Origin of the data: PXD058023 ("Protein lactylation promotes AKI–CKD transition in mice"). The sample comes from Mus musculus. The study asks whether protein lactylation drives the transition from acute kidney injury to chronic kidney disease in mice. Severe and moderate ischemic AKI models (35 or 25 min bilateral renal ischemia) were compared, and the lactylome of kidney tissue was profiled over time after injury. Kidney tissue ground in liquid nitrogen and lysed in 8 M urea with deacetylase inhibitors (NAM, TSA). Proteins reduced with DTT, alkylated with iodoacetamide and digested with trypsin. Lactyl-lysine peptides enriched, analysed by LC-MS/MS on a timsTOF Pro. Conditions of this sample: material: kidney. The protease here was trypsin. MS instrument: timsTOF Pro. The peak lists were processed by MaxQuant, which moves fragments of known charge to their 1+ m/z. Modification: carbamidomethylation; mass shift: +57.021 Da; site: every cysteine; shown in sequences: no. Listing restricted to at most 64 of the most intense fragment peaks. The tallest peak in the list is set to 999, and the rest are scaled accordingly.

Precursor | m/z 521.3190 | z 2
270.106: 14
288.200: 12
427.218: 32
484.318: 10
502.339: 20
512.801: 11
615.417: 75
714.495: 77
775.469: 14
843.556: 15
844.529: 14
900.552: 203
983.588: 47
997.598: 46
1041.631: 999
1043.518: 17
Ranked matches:
1) LPSELK(hib)IR (prob. 40%)
2) other (prob. 60%)
Measured neutral mass: 1040.623 Da
Interpreted peaks: 288.200 is y2, 427.218 is b4, 502.339 is y3, 512.801 is p-17^2, 615.417 is y4, 1041.631 is p